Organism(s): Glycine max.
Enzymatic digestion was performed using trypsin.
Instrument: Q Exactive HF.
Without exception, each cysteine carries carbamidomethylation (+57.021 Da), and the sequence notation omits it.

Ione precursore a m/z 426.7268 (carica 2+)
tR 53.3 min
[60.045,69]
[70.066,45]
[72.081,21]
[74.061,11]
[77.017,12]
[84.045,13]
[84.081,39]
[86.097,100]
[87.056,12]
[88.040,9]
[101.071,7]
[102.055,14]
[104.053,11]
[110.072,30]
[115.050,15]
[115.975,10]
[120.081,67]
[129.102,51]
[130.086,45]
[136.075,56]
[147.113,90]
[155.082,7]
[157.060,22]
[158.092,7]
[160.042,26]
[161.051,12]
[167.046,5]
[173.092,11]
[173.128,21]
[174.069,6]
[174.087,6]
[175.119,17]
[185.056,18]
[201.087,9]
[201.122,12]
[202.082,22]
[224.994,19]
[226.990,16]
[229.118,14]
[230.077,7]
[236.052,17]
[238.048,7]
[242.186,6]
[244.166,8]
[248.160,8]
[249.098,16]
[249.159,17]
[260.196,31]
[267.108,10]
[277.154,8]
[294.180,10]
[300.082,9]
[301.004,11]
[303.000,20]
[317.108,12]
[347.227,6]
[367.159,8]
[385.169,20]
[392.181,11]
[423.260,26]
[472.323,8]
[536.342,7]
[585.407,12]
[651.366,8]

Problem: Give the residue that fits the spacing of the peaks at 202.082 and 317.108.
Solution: The observed gap, 115.026, agrees with the residue mass of aspartate (D), 115.027.

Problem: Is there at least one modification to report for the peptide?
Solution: Negative.

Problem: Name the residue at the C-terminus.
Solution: Lysine, K.

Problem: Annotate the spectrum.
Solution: imm L/I 86.097, y1 147.113, a1 60.045, imm Y 136.075, y1-H2O 129.102, y1-NH3 130.086, imm K-NH3 84.081, y2 260.196, y3 423.260, b2 202.082, b2-NH3 185.056, imm N 87.056, b3 317.108, int DIY 392.181, b3-NH3 300.082, imm D 88.040, y5 651.366, y4 536.342, a2 174.087, y2-H2O 242.186

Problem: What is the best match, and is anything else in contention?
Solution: SNDIYLK (98%)

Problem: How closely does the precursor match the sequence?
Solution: Theoretical m/z 426.7267; mass error +0.2 ppm.

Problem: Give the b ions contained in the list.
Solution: b2 and b3.

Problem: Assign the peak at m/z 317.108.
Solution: You are looking at b3 at m/z 317.108, which corresponds to the first 3 residues (SND), charge 1+.

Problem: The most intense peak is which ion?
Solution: Ion imm L/I is the peak at m/z 86.097: the immonium ion of leucine or isoleucine.